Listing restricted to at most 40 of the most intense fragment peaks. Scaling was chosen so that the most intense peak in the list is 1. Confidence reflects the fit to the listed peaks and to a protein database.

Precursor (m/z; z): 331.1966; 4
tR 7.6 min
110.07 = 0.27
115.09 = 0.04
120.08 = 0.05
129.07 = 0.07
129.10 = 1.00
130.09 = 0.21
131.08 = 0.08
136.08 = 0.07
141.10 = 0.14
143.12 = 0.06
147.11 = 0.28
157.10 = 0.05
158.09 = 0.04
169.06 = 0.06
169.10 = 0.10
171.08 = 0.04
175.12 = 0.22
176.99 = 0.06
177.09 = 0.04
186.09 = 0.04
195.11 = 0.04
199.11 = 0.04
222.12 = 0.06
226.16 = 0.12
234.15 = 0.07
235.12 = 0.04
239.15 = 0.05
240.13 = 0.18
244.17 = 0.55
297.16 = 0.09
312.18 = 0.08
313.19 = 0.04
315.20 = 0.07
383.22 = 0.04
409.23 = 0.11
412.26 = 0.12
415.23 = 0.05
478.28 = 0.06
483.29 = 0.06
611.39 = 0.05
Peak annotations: y(1) (147.11); y(2) (244.17); y(3) (315.20); y(4) (412.26); y(5) (483.29); y(6) (611.39); b(2) (186.09); b(4) (415.23); y(1)-H2O (129.10); y(1)-NH3 (130.09); y(2)-H2O (226.16); b(2)-NH3 (169.06); b(3)-NH3 (297.16); a(2) (158.09); int(APA) (240.13)
First choice: GQKTPAQKAPAPK
ID confidence: secure
Alternatives: none in contention
Elemental formula: C58H100N18O17 | Intensity explained: 60% | Backbone bonds with an ion: 8 of 12 | Measured neutral mass: 1320.757 Da | Order taken from the database: G1-Q2, K3-T4, P5-Q7

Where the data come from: Sample from Mus musculus. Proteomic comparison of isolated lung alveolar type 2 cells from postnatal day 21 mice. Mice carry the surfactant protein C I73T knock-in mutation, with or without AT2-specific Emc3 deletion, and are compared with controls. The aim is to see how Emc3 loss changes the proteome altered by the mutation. Recorded for this sample: strain: C57BL/6J; material: isolated lung alveolar type 2 cells; genotype: wild type (WT/CreERT). The digesting enzyme was trypsin. The peptide ions were fragmented by HCD; the mass spectrometer was Q Exactive HF.